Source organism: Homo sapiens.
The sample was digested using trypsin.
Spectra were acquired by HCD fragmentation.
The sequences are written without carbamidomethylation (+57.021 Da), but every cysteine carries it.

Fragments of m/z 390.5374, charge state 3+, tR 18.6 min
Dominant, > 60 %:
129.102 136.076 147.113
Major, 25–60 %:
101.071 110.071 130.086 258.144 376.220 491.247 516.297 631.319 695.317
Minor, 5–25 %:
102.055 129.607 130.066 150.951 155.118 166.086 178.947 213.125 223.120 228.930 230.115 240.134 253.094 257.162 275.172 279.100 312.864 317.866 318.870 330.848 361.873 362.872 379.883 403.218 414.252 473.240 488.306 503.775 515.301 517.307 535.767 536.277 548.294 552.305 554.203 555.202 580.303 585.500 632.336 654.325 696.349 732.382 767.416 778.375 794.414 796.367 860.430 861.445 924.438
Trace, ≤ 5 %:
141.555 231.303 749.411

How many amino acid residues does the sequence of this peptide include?
Number of residues: 9.

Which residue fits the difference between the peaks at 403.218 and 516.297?
gap=113.079; residue=leucine or isoleucine (L/I); residue mass=113.084

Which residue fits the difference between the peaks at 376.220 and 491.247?
The residue mass of aspartate (D) is 115.027, which matches the gap of 115.027.

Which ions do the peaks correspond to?
Q immonium (101.071) | y_1-H2O (129.102) | y_1-NH3 (130.086) | Y immonium (136.076) | y_1 (147.113) | y_2-H2O (257.162) | y_2-NH3 (258.144) | y_2 (275.172) | y_3 (376.220) | b_3 (403.218) | y_4-H2O (473.240) | a_4 (488.306) | y_4 (491.247) | b_4 (516.297) | y_8++ (535.767)

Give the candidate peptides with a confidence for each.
{"VM[Oxidation]RIYDTQK": "99%"}

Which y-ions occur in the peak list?
y1, y2, y3, y4 and y8.

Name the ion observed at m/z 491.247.
m/z 491.247, ion y_4, the last 4 residues (DTQK), charge 1+.